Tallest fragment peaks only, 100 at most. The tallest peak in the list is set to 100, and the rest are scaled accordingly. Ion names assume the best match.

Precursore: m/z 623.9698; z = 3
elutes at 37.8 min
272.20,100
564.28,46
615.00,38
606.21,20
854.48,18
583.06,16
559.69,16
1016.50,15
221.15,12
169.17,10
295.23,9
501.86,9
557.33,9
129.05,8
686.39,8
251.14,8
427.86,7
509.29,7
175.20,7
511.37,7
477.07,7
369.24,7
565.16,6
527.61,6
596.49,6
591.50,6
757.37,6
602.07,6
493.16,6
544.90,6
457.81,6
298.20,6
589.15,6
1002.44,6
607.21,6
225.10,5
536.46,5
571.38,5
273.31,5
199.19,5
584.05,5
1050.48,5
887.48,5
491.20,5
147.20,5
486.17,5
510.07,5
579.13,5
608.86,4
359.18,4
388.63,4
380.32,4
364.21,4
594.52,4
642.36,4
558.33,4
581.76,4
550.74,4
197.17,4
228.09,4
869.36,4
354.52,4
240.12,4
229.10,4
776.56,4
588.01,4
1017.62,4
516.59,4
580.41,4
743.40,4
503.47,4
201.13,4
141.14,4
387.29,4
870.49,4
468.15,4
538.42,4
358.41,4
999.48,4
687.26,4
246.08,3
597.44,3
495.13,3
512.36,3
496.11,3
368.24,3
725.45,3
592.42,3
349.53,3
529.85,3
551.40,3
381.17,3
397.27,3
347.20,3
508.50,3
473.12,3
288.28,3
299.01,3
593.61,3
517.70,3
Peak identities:
175.20	y1
272.20	y2
387.29	y3
557.33	y5
686.39	y6
757.37	y7
854.48	y8
564.28	y11++
615.00	y12++
129.05	b2++
642.36	b5
743.40	b6
887.48	b8
1016.50	b9
368.24	b3-H2O
606.21	y12-H2O++ or y12-NH3++
558.33	y5 isotope
687.26	y6 isotope
1017.62	b9 isotope
Sequences that fit:
* KQEQQTGSEPAEAVDPR	near certain, 99%
Mods: none
Elemental formula: C76H124N24O31
Monoisotopic mass: 1868.8864 Da
Precursor error: +0.6 ppm

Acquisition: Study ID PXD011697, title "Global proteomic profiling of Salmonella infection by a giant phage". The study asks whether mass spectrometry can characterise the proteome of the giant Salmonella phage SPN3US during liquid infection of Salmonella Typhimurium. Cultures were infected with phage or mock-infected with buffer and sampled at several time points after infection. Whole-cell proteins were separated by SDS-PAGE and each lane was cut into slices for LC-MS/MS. Sample conditions: organism: Salmonella enterica serovar Typhimurium; material: cells; medium: M9CA medium with glucose. Peptides were produced with trypsin as the protease. Tandem mass spectra were obtained on Orbitrap Fusion Lumos. MS2 resolution: low (0.5 m/z tolerance).